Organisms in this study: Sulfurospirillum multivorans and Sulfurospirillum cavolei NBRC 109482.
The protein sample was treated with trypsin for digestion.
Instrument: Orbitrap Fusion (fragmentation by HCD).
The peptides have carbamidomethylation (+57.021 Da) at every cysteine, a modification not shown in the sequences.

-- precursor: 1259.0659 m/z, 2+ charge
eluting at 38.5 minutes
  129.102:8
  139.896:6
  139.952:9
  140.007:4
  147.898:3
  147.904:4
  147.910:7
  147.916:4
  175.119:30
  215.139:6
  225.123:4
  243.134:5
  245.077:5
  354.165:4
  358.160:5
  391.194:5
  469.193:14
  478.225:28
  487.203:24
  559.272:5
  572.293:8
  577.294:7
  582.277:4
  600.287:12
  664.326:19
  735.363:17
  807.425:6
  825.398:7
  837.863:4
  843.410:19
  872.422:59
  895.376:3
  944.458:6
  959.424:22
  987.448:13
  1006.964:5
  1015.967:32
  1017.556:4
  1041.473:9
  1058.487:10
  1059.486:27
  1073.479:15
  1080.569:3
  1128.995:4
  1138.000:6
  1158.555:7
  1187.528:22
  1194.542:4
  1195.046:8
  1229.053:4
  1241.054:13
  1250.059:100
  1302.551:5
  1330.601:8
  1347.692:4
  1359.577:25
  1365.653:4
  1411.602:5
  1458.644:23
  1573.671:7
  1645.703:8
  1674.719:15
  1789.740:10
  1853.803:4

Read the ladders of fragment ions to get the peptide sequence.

Precursor neutral mass is 2516.117 Da (m/z 1259.0659, charge state 2+).

y series, reading in from the C-terminus, initial value water plus a proton (19.018):
y1 175.119: +156.101 = R
y3 391.194: +216.075 = perhaps D + T, or E + S (order unknown)
y4 478.225: +87.031 = S
y5 577.294: +99.069 = V
y6 664.326: +87.032 = S
y7 735.363: +71.037 = A
y8 872.422: +137.059 = H
y9 987.448: +115.026 = D
y10 1058.487: +71.039 = A
y11 1187.528: +129.041 = E
y12 1302.551: +115.023 = D
y13 1359.577: +57.026 = G
y14 1458.644: +99.067 = V
y15 1573.671: +115.027 = D
y16 1674.719: +101.048 = T
y17 1789.740: +115.021 = D
Spacing between the final y ion and MH+: 727.38 = residues left unassigned

The b-ion series, read from the N-terminus, with a start of 1.007 (one proton):
b2 243.134: +242.127 = perhaps E + L/I, or K + N (order unknown)
b4 487.203: +244.069 = perhaps D + E, or M(+15.99) + P (order unknown)
b5 600.287: +113.084 = L/I
b7 843.410: +243.123 = perhaps D + K, or R + S (order unknown)
b8 944.458: +101.048 = T
b9 1059.486: +115.028 = D
b10 1158.555: +99.069 = V
b12 1330.601: +172.046 = perhaps D + G (order unknown)
b? 1645.703: +315.102 = perhaps E + W (order unknown)
b? 1853.803: +208.100 = perhaps A + H (order unknown)

From b 600.287, y 1789.740 and the neutral mass: 128.10 = K

Reading, N- to C-terminus: [242.127 Da][244.069 Da]LKDTDVGDEADHASVS[216.075 Da]R (unresolved stretches are given as masses). Each L may be isoleucine.

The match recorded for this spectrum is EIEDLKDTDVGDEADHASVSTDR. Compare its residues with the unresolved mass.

EI weighs 242.127, for the gap of 242.127.
ED weighs 244.070, for the gap of 244.069.
TD weighs 216.075, for the gap of 216.075.
Calculated mass 2516.115 Da; observed 2516.117 Da.

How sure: 99%
Marked peaks: 175.119 (y1+), 391.194 (y3+), 478.225 (y4+), 577.294 (y5+), 664.326 (y6+), 735.363 (y7+), 872.422 (y8+), 987.448 (y9+), 1058.487 (y10+), 1187.528 (y11+), 1302.551 (y12+), 1359.577 (y13+), 1458.644 (y14+), 1573.671 (y15+), 1674.719 (y16+), 837.863 (y16++), 1789.740 (y17+), 895.376 (y17++), 959.424 (y18++), 1015.967 (y19++), 1073.479 (y20++), 1138.000 (y21++), 1194.542 (y22++), 243.134 (b2+), 487.203 (b4+), 600.287 (b5+), 843.410 (b7+), 944.458 (b8+), 1059.486 (b9+), 1158.555 (b10+), 1330.601 (b12+), 1645.703 (b15+), 1853.803 (b17+), 1006.964 (y19-H2O++), 1128.995 (y21-H2O++), 225.123 (b2-H2O+), 354.165 (b3-H2O+), 469.193 (b4-H2O+), 582.277 (b5-H2O+), 825.398 (b7-H2O+), 1041.473 (b9-H2O+), 215.139 (a2+), 572.293 (a5+), 1250.059 (precursor-H2O++), 245.077 (int(ED)), 358.160 (int(IED)), 1195.046 (y22++ isotope)